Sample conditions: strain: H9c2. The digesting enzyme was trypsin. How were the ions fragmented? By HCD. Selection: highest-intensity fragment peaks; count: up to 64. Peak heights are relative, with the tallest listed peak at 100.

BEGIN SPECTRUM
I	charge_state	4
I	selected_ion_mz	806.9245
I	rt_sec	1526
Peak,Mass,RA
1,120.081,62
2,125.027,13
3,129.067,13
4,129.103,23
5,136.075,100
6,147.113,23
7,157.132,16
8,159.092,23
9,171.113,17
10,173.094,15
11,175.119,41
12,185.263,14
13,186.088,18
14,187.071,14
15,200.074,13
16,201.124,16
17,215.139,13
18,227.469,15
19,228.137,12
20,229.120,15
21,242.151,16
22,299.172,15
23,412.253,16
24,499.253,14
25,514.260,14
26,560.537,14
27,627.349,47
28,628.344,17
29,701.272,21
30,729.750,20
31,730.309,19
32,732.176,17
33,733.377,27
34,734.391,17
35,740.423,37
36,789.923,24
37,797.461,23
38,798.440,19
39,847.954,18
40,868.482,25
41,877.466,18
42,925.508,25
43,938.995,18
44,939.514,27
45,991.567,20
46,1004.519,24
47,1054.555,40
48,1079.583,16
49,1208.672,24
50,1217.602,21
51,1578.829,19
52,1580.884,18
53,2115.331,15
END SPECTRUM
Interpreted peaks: 175.12 = y1 +R, 877.47 = y7, 1208.67 = y10 +AFL, 733.38 = y12^2+ +EQ, 1578.83 = y13 +L, 789.92 = y13^2+, 939.00 = y16^2+ +GQL, 1004.52 = y17^2+ +M, 514.26 = b4, 627.35 = b5 +L, 740.42 = b6 +I, 797.46 = b7 +G, 868.48 = b8 +A, 925.51 = b9 +G, 1054.56 = b10 +E, 1217.60 = b11 +Y, 129.07 = internal-GA, 171.11 = internal-IG, 186.09 = internal-GQ, 187.07 = internal-GE, 201.12 = internal-VT, 229.12 = internal-EV, 242.15 = internal-QL, 299.17 = internal-GQL, 412.25 = internal-GQLL, 120.08 = immonium F, 136.08 = immonium Y
Potential peptides:
- REEVLIGAGEYMGQLLEQAFLHFFVTAR 0.99
Formula: C148H226N38O41S; Monoisotopic mass: 3223.6488 Da; Error: +6.2 ppm; Intensity explained: 62%; Backbone bonds with an ion: 14 of 27; Observed mass: 3223.669 Da; Order not shown by the fragments: R1-V4, G13-L15, E17-Q18, A19-L21, H22-A27